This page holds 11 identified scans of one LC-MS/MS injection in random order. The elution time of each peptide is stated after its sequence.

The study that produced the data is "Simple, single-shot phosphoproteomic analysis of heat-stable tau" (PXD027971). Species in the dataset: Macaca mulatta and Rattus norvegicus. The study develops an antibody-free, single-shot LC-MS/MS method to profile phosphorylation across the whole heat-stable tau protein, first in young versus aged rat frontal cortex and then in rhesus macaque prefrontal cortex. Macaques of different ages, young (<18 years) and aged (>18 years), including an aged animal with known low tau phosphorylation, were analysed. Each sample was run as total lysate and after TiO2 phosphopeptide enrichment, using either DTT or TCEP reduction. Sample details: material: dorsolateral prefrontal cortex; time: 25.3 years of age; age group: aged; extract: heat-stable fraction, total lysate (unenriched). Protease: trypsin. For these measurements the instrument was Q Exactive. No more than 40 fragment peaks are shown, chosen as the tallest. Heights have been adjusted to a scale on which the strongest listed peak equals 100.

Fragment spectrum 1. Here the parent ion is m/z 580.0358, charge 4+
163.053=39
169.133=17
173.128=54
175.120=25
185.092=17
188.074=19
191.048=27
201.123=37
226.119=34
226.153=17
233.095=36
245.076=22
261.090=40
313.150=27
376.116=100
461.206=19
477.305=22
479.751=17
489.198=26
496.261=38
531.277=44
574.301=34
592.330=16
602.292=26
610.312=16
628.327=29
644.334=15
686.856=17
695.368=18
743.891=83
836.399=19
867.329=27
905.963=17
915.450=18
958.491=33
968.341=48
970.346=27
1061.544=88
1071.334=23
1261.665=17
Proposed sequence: MEDLPSGTPQSLPKEDDKTTK 99%
Fragment annotation: 173.128 is int(SL-28) | 185.092 is int(PS) | 201.123 is int(SL) | 226.119 is int(PQ) | 226.153 is int(PK) | 233.095 is a(2) | 245.076 is int(ED) | 261.090 is b(2) | 313.150 is int(PQS) | 376.116 is b(3) | 461.206 is a(4) | 477.305 is y(4) | 489.198 is b(4) | 496.261 is y(13)^3 | 531.277 is y(9)^2 | 592.330 is y(5) | 610.312 is y(17)^3 | 686.856 is y(12)-17^2 | 695.368 is y(12)^2 | 743.891 is y(13)^2 | 836.399 is y(7) | 905.963 is y(17)-18^2 | 1061.544 is y(9) | 1261.665 is y(11)
Eluted at 73.5 min

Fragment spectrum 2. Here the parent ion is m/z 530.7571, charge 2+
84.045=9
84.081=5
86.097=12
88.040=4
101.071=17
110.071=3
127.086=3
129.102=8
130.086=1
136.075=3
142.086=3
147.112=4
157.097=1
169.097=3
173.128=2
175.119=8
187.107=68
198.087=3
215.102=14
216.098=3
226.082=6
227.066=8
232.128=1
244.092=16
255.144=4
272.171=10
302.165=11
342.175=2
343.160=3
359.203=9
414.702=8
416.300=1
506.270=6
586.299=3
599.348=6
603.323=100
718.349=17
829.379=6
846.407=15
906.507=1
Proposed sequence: DVQDPFSPR 99%
Fragment annotation: 84.045 is imm(Q-17) | 88.040 is a(1) | 101.071 is imm(Q) | 175.119 is y(1) | 187.107 is a(2) | 215.102 is b(2) | 216.098 is int(QD-28) | 244.092 is int(QD) | 255.144 is y(2)-17 | 272.171 is y(2) | 302.165 is y(5)^2 | 342.175 is y(3)-17 | 343.160 is b(3) | 359.203 is y(3) | 414.702 is y(7)-18^2 | 506.270 is y(4) | 586.299 is y(5)-17 | 603.323 is y(5) | 718.349 is y(6) | 829.379 is y(7)-17 | 846.407 is y(7)
Eluted at 79.5 min

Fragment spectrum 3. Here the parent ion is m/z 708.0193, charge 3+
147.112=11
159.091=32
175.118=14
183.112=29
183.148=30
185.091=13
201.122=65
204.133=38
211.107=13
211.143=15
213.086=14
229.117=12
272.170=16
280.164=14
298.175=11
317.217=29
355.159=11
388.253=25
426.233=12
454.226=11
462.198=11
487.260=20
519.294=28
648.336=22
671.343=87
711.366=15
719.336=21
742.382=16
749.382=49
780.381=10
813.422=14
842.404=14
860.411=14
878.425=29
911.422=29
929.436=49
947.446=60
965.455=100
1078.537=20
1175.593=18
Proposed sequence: EVGSLKDMSPLSETEMALGK 99%
Fragment annotation: 147.112 is y(1) | 183.148 is int(PL-28) | 185.091 is int(SP) | 201.122 is a(2) | 204.133 is y(2) | 211.107 is b(2)-18 | 211.143 is int(PL) | 229.117 is b(2) | 280.164 is int(SPL-18) | 298.175 is int(SPL) | 317.217 is y(3) | 355.159 is b(4)-18 | 388.253 is y(4) | 462.198 is int(KDMS) | 519.294 is y(5) | 648.336 is y(6) | 711.366 is b(7)-18 | 749.382 is y(7) | 842.404 is b(8)-18 | 860.411 is b(8) | 878.425 is y(8) | 929.436 is b(9)-18 | 947.446 is b(9) | 965.455 is y(9) | 1078.537 is y(10) | 1175.593 is y(11)
Eluted at 136.3 min

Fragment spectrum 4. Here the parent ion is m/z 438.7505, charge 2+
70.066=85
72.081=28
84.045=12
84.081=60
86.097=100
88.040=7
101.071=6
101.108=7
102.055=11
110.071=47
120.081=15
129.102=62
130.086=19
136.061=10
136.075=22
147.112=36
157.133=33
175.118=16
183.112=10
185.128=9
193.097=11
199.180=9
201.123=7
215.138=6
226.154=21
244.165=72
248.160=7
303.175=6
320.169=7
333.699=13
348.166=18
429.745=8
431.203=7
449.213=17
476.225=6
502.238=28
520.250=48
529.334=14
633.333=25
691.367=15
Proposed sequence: [Gln->pyro-Glu]-QVHTALPK 99%
Fragment annotation: 70.066 is imm(P) | 72.081 is imm(V) | 84.045 is a(1) | 84.081 is imm(K-17) | 86.097 is imm(L/I) | 101.071 is imm(Q) | 101.108 is imm(K) | 110.071 is imm(H) | 129.102 is y(1)-18 | 130.086 is y(1)-17 | 147.112 is y(1) | 157.133 is int(AL-28) | 183.112 is a(2) | 185.128 is int(AL) | 193.097 is b(2)-18 | 226.154 is y(2)-18 | 244.165 is y(2) | 320.169 is a(3) | 333.699 is y(6)^2 | 348.166 is b(3) | 429.745 is parent-18^2 | 431.203 is b(4)-18 | 449.213 is b(4) | 502.238 is b(5)-18 | 520.250 is b(5) | 529.334 is y(5) | 633.333 is b(6)
Eluted at 54.0 min

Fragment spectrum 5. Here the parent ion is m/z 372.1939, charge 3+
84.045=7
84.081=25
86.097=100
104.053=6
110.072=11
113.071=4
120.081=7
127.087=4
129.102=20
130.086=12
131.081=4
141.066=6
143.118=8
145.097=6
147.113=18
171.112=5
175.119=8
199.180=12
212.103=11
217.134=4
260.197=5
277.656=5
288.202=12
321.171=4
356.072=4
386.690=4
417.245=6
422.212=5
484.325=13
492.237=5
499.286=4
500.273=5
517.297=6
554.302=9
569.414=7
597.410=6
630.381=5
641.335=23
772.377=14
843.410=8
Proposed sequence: LGTAMSHEIR 99%
Fragment annotation: 84.045 is imm(E-18) | 86.097 is imm(L/I) | 104.053 is imm(M) | 110.072 is imm(H) | 143.118 is a(2) | 171.112 is b(2) | 175.119 is y(1) | 277.656 is y(4)^2 | 288.202 is y(2) | 321.171 is y(5)^2 | 386.690 is y(6)^2 | 417.245 is y(3) | 422.212 is y(7)^2 | 492.237 is y(9)-18^2 | 554.302 is y(4) | 641.335 is y(5) | 772.377 is y(6) | 843.410 is y(7)
Eluted at 56.9 min

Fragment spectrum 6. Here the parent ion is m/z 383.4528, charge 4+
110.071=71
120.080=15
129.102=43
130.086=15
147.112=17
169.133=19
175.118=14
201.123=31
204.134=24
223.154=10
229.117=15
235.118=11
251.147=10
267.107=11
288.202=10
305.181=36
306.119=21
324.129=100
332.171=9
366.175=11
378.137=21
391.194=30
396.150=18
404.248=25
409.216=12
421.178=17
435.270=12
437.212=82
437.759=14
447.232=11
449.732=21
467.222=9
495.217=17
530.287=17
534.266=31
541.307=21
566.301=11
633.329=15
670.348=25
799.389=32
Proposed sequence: DAHIPVVEEHVTGK 99%
Fragment annotation: 110.071 is imm(H) | 129.102 is y(1)-18 | 130.086 is y(1)-17 | 147.112 is y(1) | 201.123 is int(VT) | 204.134 is y(2) | 223.154 is int(HI-28) | 229.117 is int(VE) | 251.147 is int(HI) | 267.107 is int(EH) | 305.181 is y(3) | 306.119 is b(3)-18 | 324.129 is b(3) | 366.175 is int(EHV) | 378.137 is int(EEH-18) | 391.194 is y(7)-18^2 | 396.150 is int(EEH) | 404.248 is y(4) | 409.216 is a(4) | 437.212 is b(4) | 449.732 is y(8)^2 | 467.222 is int(EHVT) | 495.217 is int(VEEH) | 534.266 is b(5) | 541.307 is y(5) | 633.329 is b(6) | 670.348 is y(6) | 799.389 is y(7)
Eluted at 77.8 min

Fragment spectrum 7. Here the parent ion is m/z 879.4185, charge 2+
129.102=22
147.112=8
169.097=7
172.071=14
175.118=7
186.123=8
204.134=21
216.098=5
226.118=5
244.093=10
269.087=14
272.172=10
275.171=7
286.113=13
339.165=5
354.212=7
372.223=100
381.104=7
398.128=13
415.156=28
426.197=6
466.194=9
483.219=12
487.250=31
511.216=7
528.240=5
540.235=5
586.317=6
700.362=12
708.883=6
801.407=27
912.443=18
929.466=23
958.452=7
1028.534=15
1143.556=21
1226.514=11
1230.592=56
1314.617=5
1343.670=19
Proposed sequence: NGNELSDVQTNVDPAGK 99%
Fragment annotation: 129.102 is y(1)-18 | 147.112 is y(1) | 169.097 is int(PA) | 172.071 is b(2) | 186.123 is y(2)-18 | 204.134 is y(2) | 216.098 is int(TN) | 226.118 is int(PAG) | 244.093 is int(NE) | 269.087 is b(3)-17 | 275.171 is y(3) | 286.113 is b(3) | 354.212 is y(4)-18 | 372.223 is y(4) | 398.128 is b(4)-17 | 415.156 is b(4) | 426.197 is int(NVDP) | 487.250 is y(5) | 511.216 is b(5)-17 | 528.240 is b(5) | 586.317 is y(6) | 700.362 is y(7) | 801.407 is y(8) | 912.443 is y(9)-17 | 929.466 is y(9) | 1028.534 is y(10) | 1143.556 is y(11) | 1230.592 is y(12) | 1343.670 is y(13)
Eluted at 74.9 min

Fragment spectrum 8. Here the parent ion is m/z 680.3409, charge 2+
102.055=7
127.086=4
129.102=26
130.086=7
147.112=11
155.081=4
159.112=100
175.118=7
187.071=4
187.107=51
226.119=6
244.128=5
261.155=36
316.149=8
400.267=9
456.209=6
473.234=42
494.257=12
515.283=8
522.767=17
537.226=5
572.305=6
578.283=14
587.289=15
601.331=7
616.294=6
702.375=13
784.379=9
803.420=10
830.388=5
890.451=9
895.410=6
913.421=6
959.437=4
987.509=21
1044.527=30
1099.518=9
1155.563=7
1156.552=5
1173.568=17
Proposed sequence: SVEGPSTTKPDNK 99%
Fragment annotation: 102.055 is imm(E) | 127.086 is int(GP-28) | 129.102 is y(1)-18 | 130.086 is y(1)-17 | 147.112 is y(1) | 155.081 is int(GP) | 159.112 is a(2) | 187.071 is int(EG) | 187.107 is b(2) | 244.128 is y(2)-17 | 261.155 is y(2) | 316.149 is b(3) | 456.209 is y(4)-17 | 473.234 is y(4) | 494.257 is y(9)^2 | 515.283 is int(PSTTK) | 522.767 is y(10)^2 | 578.283 is y(11)-18^2 | 587.289 is y(11)^2 | 601.331 is y(5) | 702.375 is y(6) | 803.420 is y(7) | 890.451 is y(8) | 987.509 is y(9) | 1044.527 is y(10) | 1099.518 is b(11) | 1155.563 is y(11)-18 | 1156.552 is y(11)-17 | 1173.568 is y(11)
Eluted at 28.2 min

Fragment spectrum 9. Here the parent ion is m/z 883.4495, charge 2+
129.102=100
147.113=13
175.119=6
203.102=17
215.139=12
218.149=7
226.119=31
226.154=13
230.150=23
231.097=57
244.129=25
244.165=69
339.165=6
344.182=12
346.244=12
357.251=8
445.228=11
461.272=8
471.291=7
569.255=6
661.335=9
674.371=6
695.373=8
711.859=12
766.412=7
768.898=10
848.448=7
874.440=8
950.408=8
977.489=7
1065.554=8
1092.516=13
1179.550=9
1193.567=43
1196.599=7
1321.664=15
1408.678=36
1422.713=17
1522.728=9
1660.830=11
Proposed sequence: TEITKTDETFENLPK 99%
Fragment annotation: 129.102 is y(1)-18 | 147.113 is y(1) | 203.102 is a(2) | 215.139 is int(IT) | 226.154 is y(2)-18 | 230.150 is int(TK) | 231.097 is b(2) | 244.165 is y(2) | 344.182 is b(3) | 357.251 is y(3) | 445.228 is b(4) | 471.291 is y(4) | 661.335 is y(11)^2 | 674.371 is b(6) | 711.859 is y(12)^2 | 848.448 is y(7) | 874.440 is parent-18^2 | 977.489 is y(8) | 1092.516 is y(9) | 1193.567 is y(10) | 1321.664 is y(11) | 1422.713 is y(12) | 1522.728 is b(13)
Eluted at 90.4 min

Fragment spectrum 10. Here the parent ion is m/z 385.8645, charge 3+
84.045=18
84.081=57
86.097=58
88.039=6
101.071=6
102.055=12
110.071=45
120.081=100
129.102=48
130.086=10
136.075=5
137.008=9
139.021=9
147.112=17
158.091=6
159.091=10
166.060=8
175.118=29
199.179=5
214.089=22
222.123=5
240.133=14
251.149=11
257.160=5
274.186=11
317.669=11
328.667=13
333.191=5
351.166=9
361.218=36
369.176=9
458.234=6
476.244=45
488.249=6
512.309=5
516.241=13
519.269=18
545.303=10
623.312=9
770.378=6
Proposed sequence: QKEFFDSVR 99%
Fragment annotation: 84.045 is imm(E-18) | 84.081 is imm(K-17) | 88.039 is imm(D) | 101.071 is a(1) | 102.055 is imm(E) | 120.081 is b(2)-18^2 | 158.091 is y(1)-17 | 175.118 is y(1) | 240.133 is b(2)-17 | 257.160 is b(2) | 274.186 is y(2) | 361.218 is y(3) | 369.176 is b(3)-17 | 458.234 is y(4)-18 | 476.244 is y(4) | 516.241 is b(4)-17 | 623.312 is y(5) | 770.378 is y(6)
Eluted at 78.1 min

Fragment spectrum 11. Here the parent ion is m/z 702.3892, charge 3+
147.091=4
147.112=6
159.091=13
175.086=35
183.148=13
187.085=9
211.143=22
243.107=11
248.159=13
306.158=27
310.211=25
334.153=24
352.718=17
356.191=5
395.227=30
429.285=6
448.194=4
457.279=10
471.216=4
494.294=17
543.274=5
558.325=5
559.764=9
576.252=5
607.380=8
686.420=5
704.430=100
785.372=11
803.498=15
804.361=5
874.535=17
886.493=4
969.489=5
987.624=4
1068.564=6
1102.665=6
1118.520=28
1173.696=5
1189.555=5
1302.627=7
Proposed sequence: FWNQLDKADIAVPLVFTK 99%
Fragment annotation: 147.112 is y(1) | 159.091 is imm(W) | 183.148 is int(PL-28) | 211.143 is int(PL) | 243.107 is int(NQ) | 248.159 is y(2) | 306.158 is a(2) | 310.211 is int(VPL) | 334.153 is b(2) | 352.718 is y(6)^2 | 356.191 is int(NQL) | 395.227 is y(3) | 448.194 is b(3) | 457.279 is int(PLVF) | 471.216 is int(NQLD) | 494.294 is y(4) | 558.325 is int(PLVFT) | 559.764 is b(9)^2 | 576.252 is b(4) | 607.380 is y(5) | 686.420 is y(6)-18 | 704.430 is y(6) | 803.498 is y(7) | 804.361 is b(6) | 874.535 is y(8) | 886.493 is y(16)^2 | 987.624 is y(9) | 1118.520 is b(9)
Eluted at 158.6 min